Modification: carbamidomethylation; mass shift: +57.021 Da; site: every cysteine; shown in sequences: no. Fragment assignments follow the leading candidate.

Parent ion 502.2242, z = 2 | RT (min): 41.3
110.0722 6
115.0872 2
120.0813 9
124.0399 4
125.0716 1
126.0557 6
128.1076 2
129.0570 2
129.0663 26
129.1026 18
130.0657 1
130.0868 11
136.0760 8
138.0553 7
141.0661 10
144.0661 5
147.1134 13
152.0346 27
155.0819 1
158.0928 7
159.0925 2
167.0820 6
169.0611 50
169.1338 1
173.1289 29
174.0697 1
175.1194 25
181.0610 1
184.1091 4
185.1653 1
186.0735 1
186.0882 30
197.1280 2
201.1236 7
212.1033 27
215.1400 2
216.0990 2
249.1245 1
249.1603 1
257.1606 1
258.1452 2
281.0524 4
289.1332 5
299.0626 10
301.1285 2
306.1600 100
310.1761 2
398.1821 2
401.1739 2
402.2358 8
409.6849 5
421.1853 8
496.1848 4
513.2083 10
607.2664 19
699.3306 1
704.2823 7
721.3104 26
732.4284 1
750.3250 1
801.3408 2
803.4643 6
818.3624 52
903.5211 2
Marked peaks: 306.1600 (y2) | 818.3624 (y6) | 169.0611 (b2-NH3) | 186.0882 (b2) | 212.1033 (int PN) | 721.3104 (y5) | 175.1194 (y1) | 607.2664 (y4) | 513.2083 (int PNWD) | 421.1853 (y3) | 704.2823 (y5-NH3) | 158.0928 (a2) | 289.1332 (y2-NH3) | 409.6849 (y6(2+)) | 184.1091 (int PN-CO) | 398.1821 (int PNW) | 801.3408 (y6-NH3) | 159.0925 (imm(W)) | 401.1739 (y6-NH3(2+)) | 301.1285 (int NW)
Top hit: GQPNWDMR (confidence 0.99)
Molecular formula: C42H62N14O13S
Calculated monoisotopic mass: 1002.4341 Da
Share of listed intensity explained: 60%
Organism: Homo sapiens
Order not fixed by the main ion series: G1-Q2

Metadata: The origin of the sample is Homo sapiens. The experiment used HCD for fragmentation.